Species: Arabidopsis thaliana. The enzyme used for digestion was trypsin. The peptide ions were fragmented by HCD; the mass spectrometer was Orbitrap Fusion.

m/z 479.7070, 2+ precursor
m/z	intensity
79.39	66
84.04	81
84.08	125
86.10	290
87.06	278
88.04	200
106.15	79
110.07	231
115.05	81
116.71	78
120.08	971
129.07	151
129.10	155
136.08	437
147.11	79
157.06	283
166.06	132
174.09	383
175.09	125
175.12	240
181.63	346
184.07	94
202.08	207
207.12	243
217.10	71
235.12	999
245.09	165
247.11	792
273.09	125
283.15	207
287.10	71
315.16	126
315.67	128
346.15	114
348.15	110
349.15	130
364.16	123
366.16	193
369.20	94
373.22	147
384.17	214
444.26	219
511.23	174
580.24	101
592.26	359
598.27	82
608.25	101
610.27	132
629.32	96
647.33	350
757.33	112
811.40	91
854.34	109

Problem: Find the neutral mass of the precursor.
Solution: Neutral mass = 2 × (m/z − 1.00728) = 957.399 Da.

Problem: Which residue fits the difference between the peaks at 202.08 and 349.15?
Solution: The gap amounts to 147.07; the matching residue is phenylalanine (F) at residue mass 147.07.

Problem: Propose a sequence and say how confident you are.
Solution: NSFEPHPM [90%]

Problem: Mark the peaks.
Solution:
imm. E-H2O	84.04
a1	87.06
imm. H	110.07
imm. F	120.08
a2	174.09
b2-H2O	184.07
b2	202.08
y2	247.11
int(EPH-H2O)	346.15
b3	349.15
int(EPH)	364.16
y3-H2O	366.16
y3	384.17
int(FEPH)	511.23
y5-H2O	592.26
y5	610.27
y6	757.33

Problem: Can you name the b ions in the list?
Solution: b2 and b3.